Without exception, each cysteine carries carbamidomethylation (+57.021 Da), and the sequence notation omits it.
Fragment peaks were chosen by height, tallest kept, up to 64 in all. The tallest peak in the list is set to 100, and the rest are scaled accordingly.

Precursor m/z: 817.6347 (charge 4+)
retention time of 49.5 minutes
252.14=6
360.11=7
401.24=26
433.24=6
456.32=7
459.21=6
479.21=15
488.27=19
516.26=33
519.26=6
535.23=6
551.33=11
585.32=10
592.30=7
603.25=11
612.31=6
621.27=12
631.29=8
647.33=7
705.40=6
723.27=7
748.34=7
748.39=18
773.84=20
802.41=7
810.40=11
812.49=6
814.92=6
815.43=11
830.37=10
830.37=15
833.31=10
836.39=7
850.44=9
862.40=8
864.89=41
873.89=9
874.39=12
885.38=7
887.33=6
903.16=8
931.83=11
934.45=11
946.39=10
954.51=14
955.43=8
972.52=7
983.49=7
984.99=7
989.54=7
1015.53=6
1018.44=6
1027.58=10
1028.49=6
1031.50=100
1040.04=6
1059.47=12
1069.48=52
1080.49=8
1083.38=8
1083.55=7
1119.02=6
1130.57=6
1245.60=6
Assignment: HSYSENDLLKDDEISYIDVPADPLEFDK (high)
PTMs: none; Chemical formula: C145H215N33O53; Theoretical neutral mass: 3266.5143 Da; Matched intensity: 52%; Bonds covered: 13 of 27; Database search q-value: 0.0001; Neutral mass: 3266.510 Da
Identified fragments: 360.11: DDE internal; 479.21: SYID internal; 516.26: y9^2; 748.39: y6; 773.84: b13^2; 830.37: b14^2; 833.31: b7; 864.89: b15-H2O^2; 873.89: b15^2; 874.39: b15^2 13C; 934.45: y8; 946.39: b8; 955.43: b16^2; 983.49: y17^2; 1031.50: y9; 1059.47: b9; 1069.48: b18^2; 1119.02: b19^2; 1130.57: y10; 1245.60: y11

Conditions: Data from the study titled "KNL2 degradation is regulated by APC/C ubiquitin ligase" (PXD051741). Sample source (organism): Arabidopsis thaliana. Recorded for this sample: extract: IgG bead affinity purification, in-gel tryptic digest. The peptides result from digestion with trypsin. MS instrument: maXis.